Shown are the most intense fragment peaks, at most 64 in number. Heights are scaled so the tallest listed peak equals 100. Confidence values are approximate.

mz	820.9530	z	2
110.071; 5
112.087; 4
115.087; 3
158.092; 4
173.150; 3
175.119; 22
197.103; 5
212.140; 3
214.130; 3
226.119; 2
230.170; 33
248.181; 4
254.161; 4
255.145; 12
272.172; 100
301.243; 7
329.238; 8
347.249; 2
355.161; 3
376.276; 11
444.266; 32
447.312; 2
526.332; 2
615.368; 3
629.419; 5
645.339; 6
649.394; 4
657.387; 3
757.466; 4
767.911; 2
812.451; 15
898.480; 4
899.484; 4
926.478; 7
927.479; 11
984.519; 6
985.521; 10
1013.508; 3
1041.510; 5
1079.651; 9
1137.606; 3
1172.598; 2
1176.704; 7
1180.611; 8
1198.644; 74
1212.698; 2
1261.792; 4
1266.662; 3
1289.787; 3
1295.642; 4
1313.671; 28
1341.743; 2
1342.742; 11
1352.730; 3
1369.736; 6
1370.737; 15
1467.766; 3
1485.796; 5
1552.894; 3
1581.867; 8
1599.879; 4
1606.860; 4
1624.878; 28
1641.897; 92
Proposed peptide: [+229.1629]-VN[+0.9840]GRPLEMIEPR (99%)
Mods: a TMT 6/10/11-plex tag on the N-terminus and deamidation on N2
Error: -0.3 ppm
Share of listed intensity explained: 37%
Backbone bonds with an ion: 6 of 11
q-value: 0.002
Protein: Small ribosomal subunit protein uS9 (RPS16, P62249)
Position in protein: 34-45
Taxon: Homo sapiens
Neutral mass: 1639.891 Da
Stretches of unproven order: G3-R4, P5-E7, M8-E10
Explained peaks: y2 272.17, cleaved tag 230.17, b2 444.27, y1 175.12, y2-17 255.15, b1 329.24, y10-17 1180.61, a1 301.24, y8 984.52, b10 1369.74, y5 645.34, y1-17 158.09, R-17 immonium 112.09, y2-18 254.16, y11-17 1295.64, b4 657.39, a10 1341.74

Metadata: Biological source: Homo sapiens. Experimental condition: material: esophageal biopsy; multiplexed: Barrett's esophagus, paired adjacent normal and non-Barrett's control biopsies. The proteins underwent trypsin digestion. What were the spectra measured on? Q Exactive HF-X. These are deconvoluted peaks, so an ion of higher charge, the precursor included, can appear at its 1+ m/z.